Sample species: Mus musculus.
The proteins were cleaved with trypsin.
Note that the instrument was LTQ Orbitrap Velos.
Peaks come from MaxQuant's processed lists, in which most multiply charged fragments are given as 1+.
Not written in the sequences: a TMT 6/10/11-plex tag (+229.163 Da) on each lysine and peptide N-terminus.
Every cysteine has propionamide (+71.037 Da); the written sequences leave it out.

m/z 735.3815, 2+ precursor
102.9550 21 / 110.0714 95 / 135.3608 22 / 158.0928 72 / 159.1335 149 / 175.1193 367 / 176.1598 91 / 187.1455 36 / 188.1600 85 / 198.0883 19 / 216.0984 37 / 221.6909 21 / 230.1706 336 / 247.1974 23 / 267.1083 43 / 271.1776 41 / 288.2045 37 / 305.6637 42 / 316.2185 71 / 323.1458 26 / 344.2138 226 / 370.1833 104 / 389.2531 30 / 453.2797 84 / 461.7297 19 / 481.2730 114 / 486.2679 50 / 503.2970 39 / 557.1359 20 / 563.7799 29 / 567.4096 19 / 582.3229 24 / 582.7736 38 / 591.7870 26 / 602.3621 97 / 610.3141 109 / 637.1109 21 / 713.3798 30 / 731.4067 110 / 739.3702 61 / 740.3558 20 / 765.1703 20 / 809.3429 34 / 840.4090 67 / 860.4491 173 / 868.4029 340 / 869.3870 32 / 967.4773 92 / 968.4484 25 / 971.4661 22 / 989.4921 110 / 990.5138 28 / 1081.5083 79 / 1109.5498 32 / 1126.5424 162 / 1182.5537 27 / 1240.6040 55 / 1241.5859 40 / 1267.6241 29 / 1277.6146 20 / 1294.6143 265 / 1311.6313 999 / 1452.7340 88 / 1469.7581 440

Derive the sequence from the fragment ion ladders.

From precursor m/z 735.3815 and charge 2+, the neutral mass comes to 1468.748 Da.

Here is the y series, read from the C-terminus and starting from water plus a proton (19.018):
y1 175.1193: +156.1015 = R
y2 288.2045: +113.0852 = L/I
y3 389.2531: +101.0486 = T
y4 503.2970: +114.0439 = N
y5 602.3621: +99.0651 = V
y6 731.4067: +129.0446 = E
y7 860.4491: +129.0424 = E
y8 989.4921: +129.0430 = E
y9 1126.5424: +137.0503 = H
Beyond the last y ion, up to the whole peptide (MH+): 343.21 = N with the terminal +229.16

b ions: N-terminus first, starting mass one proton (1.007):
b1 344.2138: +343.2065 = N with the terminal +229.16
b2 481.2730: +137.0592 = H
b3 610.3141: +129.0411 = E
b4 739.3702: +129.0561 = E
b5 868.4029: +129.0327 = E
b6 967.4773: +99.0744 = V
b7 1081.5083: +114.0310 = N
b8 1182.5537: +101.0454 = T
Interval from the last b ion to the full peptide (MH+ less H2O): 269.19 = a gap that could be L/I + R

The matched peptide is NHEEEVNTLR, calculated mass 1468.747 Da. The masses do not tell L from I, so that choice is not read from the ladders.

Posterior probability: 99%
Assignments:
110.0714: imm(H)
158.0928: y1-NH3
175.1193: y1
198.0883: int(NT-H2O)
216.0984: int(NT)
230.1706: cleaved tag
267.1083: int(HE)
271.1776: y2-NH3
288.2045: y2
316.2185: a1
344.2138: b1
389.2531: y3
453.2797: a2
481.2730: b2
486.2679: y4-NH3
503.2970: y4
563.7799: y9 2+
582.3229: a3
582.7736: b8-H2O 2+
591.7870: b8 2+
602.3621: y5
610.3141: b3
731.4067: y6
739.3702: b4
840.4090: a5
860.4491: y7
868.4029: b5
967.4773: b6
971.4661: y8-H2O
989.4921: y8
1081.5083: b7
1126.5424: y9
1182.5537: b8
1277.6146: b9-H2O
1469.7581: precursor